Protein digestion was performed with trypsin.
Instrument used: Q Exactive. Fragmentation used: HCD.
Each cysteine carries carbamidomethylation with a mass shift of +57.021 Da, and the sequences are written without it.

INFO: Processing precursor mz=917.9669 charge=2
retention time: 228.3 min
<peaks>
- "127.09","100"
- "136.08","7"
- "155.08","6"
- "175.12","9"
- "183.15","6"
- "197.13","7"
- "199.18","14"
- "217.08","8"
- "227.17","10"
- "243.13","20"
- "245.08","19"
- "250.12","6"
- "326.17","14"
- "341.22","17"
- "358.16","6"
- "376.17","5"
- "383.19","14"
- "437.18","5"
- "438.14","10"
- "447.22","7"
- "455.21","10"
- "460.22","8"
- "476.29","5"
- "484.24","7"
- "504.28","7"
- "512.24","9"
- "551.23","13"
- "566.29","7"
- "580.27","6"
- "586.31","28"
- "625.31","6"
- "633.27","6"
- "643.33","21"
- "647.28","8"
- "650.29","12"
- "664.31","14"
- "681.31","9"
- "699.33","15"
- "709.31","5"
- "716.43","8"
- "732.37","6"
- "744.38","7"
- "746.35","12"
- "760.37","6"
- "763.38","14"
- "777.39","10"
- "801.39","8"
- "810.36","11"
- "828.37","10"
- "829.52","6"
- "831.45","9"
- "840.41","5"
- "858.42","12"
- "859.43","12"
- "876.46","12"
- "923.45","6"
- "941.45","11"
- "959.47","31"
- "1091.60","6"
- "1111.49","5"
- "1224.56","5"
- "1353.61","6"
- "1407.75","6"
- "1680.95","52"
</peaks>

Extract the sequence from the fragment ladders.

The 2+ precursor ion, m/z 917.9669, has neutral mass 1833.919 Da.

Start at 19.018 (water plus a proton) and follow the y series from the C-terminus:
y 376.17: +357.15 = a gap of unknown composition
y 586.31: +210.14 = maybe L/I + P; order not shown
y 643.33: +57.02 = G
y 744.38: +101.05 = T
y 801.39: +57.01 = G
y 858.42: +57.03 = G
y 959.47: +101.05 = T
How far from the last y ion to MH+? 875.46 = a gap of unknown composition

b series | from N-terminus | start H+ (1.007):
b2 227.17: +226.16 = tentatively L/I + L/I
b3 341.22: +114.05 = N
b4 504.28: +163.06 = Y
b5 664.31: +160.03 = C(+57.02)
b6 777.39: +113.08 = L/I
b7 876.46: +99.07 = V

So far the sequence reads [gap 226.16]NYCLVTGGTG[gap 210.14][gap 357.15], with masses in place of the unread parts. L is written for L/I.

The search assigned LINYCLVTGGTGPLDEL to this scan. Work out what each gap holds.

LI weighs 226.168, for the gap of 226.16.
PL weighs 210.137, for the gap of 210.14.
DEL weighs 357.154, for the gap of 357.15.
Whole peptide: calculated 1833.918 Da, measured 1833.919.

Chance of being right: 99%
Fragment ions: [(959.47, "y(10)"), (586.31, "y(5)"), (643.33, "y(6)"), (243.13, "y(2)-H2O"), (341.22, "b(3)"), (199.18, "a(2)"), (326.17, "int(PLD)"), (383.19, "int(GPLD)"), (664.31, "b(5)"), (551.23, "int(INYC)"), (858.42, "y(9)"), (876.46, "b(7)"), (859.43, "b(7)-NH3"), (941.45, "y(10)-H2O"), (777.39, "b(6)"), (227.17, "b(2)"), (438.14, "int(NYC)"), (455.21, "int(PLDE)"), (801.39, "y(8)"), (647.28, "b(5)-NH3"), (136.08, "imm(Y)"), (504.28, "b(4)"), (744.38, "y(7)"), (760.37, "b(6)-NH3"), (358.16, "y(3)-H2O"), (625.31, "y(6)-H2O"), (476.29, "a(4)"), (840.41, "y(9)-H2O"), (376.17, "y(3)"), (437.18, "int(YCL)")]